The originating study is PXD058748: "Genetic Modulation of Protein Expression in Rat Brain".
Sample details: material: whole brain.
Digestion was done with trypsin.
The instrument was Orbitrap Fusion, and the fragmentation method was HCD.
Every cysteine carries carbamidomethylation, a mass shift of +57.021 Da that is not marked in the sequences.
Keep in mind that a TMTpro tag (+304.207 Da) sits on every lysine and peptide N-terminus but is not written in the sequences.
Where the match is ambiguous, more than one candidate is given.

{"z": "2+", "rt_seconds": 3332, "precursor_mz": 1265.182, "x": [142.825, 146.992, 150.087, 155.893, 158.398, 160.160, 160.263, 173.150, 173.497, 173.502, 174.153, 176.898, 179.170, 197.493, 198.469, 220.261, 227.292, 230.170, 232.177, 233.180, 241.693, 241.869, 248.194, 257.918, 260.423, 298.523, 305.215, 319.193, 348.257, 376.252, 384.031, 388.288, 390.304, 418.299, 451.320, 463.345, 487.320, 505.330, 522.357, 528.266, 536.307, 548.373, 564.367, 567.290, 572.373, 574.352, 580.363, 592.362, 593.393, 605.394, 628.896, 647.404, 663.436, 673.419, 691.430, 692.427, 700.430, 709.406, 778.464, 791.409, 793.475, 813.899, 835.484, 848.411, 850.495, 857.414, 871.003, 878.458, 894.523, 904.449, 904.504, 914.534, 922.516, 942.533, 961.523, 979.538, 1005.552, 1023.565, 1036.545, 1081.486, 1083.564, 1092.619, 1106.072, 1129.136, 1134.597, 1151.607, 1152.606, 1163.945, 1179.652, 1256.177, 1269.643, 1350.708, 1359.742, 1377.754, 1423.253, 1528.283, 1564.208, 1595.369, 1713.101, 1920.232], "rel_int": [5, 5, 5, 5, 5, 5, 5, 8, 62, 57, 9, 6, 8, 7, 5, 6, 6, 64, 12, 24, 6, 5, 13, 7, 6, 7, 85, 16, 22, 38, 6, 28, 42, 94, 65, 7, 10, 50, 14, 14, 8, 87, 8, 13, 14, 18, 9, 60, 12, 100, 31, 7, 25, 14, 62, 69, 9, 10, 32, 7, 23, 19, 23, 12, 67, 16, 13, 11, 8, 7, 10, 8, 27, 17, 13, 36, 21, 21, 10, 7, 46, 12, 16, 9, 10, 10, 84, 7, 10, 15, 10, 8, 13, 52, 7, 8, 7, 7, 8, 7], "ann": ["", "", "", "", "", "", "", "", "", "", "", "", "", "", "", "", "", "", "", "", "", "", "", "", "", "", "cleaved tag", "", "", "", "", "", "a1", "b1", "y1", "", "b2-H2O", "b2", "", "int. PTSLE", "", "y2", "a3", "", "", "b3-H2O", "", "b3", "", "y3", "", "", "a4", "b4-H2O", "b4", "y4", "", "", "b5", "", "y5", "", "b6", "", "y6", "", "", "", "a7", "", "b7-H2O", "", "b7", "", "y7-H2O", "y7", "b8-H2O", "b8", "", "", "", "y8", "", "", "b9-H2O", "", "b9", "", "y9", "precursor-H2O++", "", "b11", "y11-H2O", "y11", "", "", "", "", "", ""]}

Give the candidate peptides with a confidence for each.
LSSVSGSTEPTSLEGTSGPK
Posterior probability: 99%
Also possible: n/a

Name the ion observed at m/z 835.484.
The ion b6 gives the peak at m/z 835.484; it corresponds to the first 6 residues (LSSVSG), charge 1+.

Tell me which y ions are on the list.
y1, y2, y3, y4, y5, y6, y7, y8, y9 and y11.